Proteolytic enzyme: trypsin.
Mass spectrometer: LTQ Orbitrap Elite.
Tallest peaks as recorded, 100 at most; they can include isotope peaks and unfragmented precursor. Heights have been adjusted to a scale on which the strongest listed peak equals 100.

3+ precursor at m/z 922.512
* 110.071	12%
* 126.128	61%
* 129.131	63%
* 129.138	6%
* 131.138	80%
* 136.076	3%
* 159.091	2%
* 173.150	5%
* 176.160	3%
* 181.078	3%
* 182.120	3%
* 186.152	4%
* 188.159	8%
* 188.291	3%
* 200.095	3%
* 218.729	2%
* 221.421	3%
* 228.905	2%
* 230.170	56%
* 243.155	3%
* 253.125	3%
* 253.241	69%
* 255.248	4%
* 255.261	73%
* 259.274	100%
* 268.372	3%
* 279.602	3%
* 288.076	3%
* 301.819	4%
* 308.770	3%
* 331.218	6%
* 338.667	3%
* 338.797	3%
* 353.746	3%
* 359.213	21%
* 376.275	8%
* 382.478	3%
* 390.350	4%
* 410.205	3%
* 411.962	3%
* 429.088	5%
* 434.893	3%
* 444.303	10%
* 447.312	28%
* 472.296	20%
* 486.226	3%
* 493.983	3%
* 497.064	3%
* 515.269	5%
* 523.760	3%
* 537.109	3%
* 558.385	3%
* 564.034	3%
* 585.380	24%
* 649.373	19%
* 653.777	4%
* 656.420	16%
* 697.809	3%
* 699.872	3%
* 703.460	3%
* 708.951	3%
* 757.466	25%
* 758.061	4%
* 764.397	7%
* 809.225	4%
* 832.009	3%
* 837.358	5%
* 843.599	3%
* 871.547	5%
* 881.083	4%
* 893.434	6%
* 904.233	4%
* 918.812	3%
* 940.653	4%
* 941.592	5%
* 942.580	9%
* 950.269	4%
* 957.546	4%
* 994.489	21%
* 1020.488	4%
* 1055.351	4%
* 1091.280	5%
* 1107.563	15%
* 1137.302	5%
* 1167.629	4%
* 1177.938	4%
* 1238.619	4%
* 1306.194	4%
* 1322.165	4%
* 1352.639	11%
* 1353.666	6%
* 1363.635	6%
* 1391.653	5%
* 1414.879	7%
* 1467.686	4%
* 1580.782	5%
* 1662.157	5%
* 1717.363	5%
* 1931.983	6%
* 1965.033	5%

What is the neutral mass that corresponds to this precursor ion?
The m/z less the proton mass (1.00728), all multiplied by 3, is 2764.514 Da.

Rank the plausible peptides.
1) [+229.1629]-ELLATIAK[+229.1629]DNMITEDSDAK[+229.1629] | 0.99

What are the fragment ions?
126.128,reporter
129.131,reporter
129.138,reporter
131.138,reporter
230.170,cleaved tag
331.218,a1
359.213,b1
376.275,y1
444.303,a2
447.312,y2
472.296,b2
585.380,b3
649.373,y4
656.420,b4
757.466,b5
764.397,y5
893.434,y6
941.592,b7
994.489,y7
1107.563,y8
1238.619,y9
1352.639,y10
1467.686,y11

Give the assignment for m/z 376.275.
That peak, m/z 376.275, is y1: the last residue (K), charge 1+.